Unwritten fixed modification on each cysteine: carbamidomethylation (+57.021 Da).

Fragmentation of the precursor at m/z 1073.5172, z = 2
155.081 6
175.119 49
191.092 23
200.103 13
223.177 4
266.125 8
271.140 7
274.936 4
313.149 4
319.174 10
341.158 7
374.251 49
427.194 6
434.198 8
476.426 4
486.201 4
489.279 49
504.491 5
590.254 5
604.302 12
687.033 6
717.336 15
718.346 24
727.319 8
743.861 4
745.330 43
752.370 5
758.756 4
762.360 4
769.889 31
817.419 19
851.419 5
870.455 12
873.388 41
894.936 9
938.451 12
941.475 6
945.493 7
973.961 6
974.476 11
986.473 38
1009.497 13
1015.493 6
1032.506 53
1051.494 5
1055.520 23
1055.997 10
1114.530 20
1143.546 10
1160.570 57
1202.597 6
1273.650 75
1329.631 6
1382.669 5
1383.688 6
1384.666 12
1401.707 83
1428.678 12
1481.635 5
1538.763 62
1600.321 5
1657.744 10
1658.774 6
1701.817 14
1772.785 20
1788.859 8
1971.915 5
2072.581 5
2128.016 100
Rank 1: GAAASSYHQLQSQVNDDAKR, 0.99
Mods: none
Explained intensity: 75%
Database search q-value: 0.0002
Protein match: ESAT-6-like protein (SRIMR7_10670, A0ABY3YXV3)
Position in protein: 35-54
Protein's organism: Streptomyces rimosus
Measured neutral mass: 2145.020 Da
Fragment matches: 175.119 [y1], 200.103 [b3], 266.125 [internal-HQ], 271.140 [b4], 374.251 [y3], 427.194 [b6-H2O], 489.279 [y4], 590.254 [b7-H2O], 604.302 [y5], 717.336 [a8], 718.346 [y6], 727.319 [b8-H2O], 745.330 [b8], 769.889 [y13++], 817.419 [y7], 851.419 [y14++], 873.388 [b9], 894.936 [y15++], 938.451 [y16++], 973.961 [y17++], 986.473 [b10], 1009.497 [y18++], 1015.493 [y9-NH3], 1032.506 [y9], 1114.530 [b11], 1143.546 [y10-NH3], 1160.570 [y10], 1273.650 [y11], 1329.631 [b13], 1383.688 [y12-H2O], 1384.666 [y12-NH3], 1401.707 [y12], 1428.678 [b14], 1538.763 [y13], 1657.744 [b16], 1701.817 [y14], 1772.785 [b17], 1788.859 [y15], 1971.915 [b19]

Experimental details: Material from Streptomyces rimosus subsp. rimosus was analysed. Sample details: material: cells. The digesting enzyme was trypsin. Run on Q Exactive HF. Where isotope peaks gave a fragment's charge, it was converted to its singly charged m/z.